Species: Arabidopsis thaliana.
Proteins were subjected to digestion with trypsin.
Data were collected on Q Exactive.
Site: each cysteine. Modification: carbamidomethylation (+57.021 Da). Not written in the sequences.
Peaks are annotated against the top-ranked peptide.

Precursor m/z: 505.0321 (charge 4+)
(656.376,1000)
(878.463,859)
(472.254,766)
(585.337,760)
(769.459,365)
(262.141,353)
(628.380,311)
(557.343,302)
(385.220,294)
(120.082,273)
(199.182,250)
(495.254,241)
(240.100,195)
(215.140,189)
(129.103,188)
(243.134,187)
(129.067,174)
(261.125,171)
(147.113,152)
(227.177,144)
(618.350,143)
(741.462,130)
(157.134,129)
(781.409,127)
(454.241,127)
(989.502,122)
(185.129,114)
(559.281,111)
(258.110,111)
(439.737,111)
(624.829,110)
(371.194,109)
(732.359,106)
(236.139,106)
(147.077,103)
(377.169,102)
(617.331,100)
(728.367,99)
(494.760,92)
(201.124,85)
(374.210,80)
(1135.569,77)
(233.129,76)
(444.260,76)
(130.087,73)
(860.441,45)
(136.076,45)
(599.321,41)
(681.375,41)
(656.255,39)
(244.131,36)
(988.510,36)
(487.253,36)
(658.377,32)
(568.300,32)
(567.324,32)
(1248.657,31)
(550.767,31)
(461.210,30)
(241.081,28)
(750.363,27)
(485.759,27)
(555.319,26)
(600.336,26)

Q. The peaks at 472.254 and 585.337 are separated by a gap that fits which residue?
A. Difference 113.083, in line with leucine or isoleucine (L/I) (residue mass 113.084).

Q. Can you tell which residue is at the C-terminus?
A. Lysine (K).

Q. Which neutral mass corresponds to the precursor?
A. 2016.099 Da, i.e. (m/z − 1.00728) × 4.

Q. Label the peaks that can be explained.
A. 147.113 -> y1+ +K | 262.141 -> y2+ +D | 377.169 -> y3+ +D | 618.350 -> y5+ +IK | 781.409 -> y6+ +Y | 878.463 -> y7+ +P | 439.737 -> y7++ | 1135.569 -> y9+ +EQ | 1248.657 -> y10+ +L | 624.829 -> y10++ | 681.375 -> y11++ +L | 385.220 -> b3+ +RLD | 472.254 -> b4+ +S | 585.337 -> b5+ +L | 656.376 -> b6+ +A | 769.459 -> b7+ +L | 129.103 -> y1-H2O+ | 130.087 -> y1-NH3+ | 244.131 -> y2-H2O+ | 487.253 -> y4-H2O+ | 600.336 -> y5-H2O+ | 988.510 -> y8-H2O+ | 989.502 -> y8-NH3+ | 494.760 -> y8-H2O++ | 495.254 -> y8-NH3++ | 559.281 -> y9-H2O++ | 454.241 -> b4-H2O+ | 567.324 -> b5-H2O+ | 444.260 -> a4+ | 557.343 -> a5+ | 628.380 -> a6+ | 741.462 -> a7+ | 157.134 -> int(LA-CO) | 185.129 -> int(LA) | 199.182 -> int(LL-CO) | 201.124 -> int(SL) | 215.140 -> int(LE-CO) | 227.177 -> int(LL) | 233.129 -> int(PY-CO) | 240.100 -> int(EQ-H2O) | 243.134 -> int(LE) | 258.110 -> int(EQ) | 261.125 -> int(PY) | 371.194 -> int(LEQ) | 374.210 -> int(PYI) | 617.331 -> int(PYIKD) | 732.359 -> int(PYIKDD) | 136.076 -> imm. Y

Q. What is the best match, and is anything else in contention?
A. RLDSLALLEQPYIKDDK (confidence 0.99)

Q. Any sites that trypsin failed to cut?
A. The enzyme failed to cut after R1 and K14, giving a count of 2.

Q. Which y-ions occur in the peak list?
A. y1, y2, y3, y5, y6, y7, y9, y10 and y11.